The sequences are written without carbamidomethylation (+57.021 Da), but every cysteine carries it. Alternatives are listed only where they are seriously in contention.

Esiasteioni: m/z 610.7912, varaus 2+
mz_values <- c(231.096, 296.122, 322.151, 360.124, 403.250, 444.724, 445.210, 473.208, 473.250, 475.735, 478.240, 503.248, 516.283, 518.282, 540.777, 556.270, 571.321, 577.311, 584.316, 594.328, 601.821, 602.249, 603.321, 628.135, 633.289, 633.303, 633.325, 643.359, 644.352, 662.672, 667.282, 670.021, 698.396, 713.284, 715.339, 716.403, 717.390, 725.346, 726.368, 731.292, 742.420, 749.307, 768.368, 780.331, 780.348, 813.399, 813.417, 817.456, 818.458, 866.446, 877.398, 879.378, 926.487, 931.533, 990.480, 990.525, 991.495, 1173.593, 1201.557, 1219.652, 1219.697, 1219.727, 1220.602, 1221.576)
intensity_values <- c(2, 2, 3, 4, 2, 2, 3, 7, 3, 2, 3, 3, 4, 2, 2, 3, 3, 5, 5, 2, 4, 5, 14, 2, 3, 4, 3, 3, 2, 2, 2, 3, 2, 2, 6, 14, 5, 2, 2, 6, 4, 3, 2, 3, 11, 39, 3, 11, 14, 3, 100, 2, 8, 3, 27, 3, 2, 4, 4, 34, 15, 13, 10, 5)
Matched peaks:
- 518.282: y4
- 633.303: y5
- 780.348: y6
- 877.398: y7
- 990.480: y8
- 231.096: b2
- 813.399: y7-CH4SO
- 926.487: y8-CH4SO
- 360.124: internal PM(+15.99)D
- 473.208: internal LPM(+15.99)D
- 602.249: internal PM(+15.99)DIE
- 731.292: internal PM(+15.99)DIEE
Peptide: TELPM(+15.99)DIEEK (firm)
Mods: oxidation on M5
Theoretical neutral mass: 1219.5642 Da
Precursor error: +3.0 ppm
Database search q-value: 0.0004
From protein: MvdD family ATP-grasp ribosomal peptide maturase (D1632_07820, A0A3M7L9R2)
Position in protein: 256-265
Taxon: Chryseobacterium nematophagum
Observed mass: 1219.568 Da

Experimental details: Species of origin: Chryseobacterium nematophagum. Conditions of this sample: material: culture supernatant (secreted proteins); time: overnight culture; extract: TCA precipitation. Protease used: trypsin. What were the spectra measured on? timsTOF HT.